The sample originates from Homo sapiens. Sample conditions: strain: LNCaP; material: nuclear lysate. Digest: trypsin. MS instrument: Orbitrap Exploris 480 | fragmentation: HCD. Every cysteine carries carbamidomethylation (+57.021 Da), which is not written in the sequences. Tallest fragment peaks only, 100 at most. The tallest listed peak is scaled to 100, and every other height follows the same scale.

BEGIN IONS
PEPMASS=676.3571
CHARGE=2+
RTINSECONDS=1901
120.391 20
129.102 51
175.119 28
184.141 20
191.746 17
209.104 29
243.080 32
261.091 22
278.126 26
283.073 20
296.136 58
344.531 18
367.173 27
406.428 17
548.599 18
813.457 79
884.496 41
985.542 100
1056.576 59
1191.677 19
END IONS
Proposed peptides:
1. SAHATAPVNIAGSR (0.90)
Elemental formula: C56H94N20O19
Theoretical neutral mass: 1350.7004 Da
Error: -0.6 ppm
Bonds covered: 5 of 13
Protein's organism: Homo sapiens
Order not shown by the fragments: S1-H3, P7-S13
Peak labels:
  175.119 y1 +R
  813.457 y8
  884.496 y9 +A
  985.542 y10 +T
  1056.576 y11 +A
  296.136 b3 +SAH
  367.173 b4 +A
  278.126 b3-H2O
  209.104 int. AH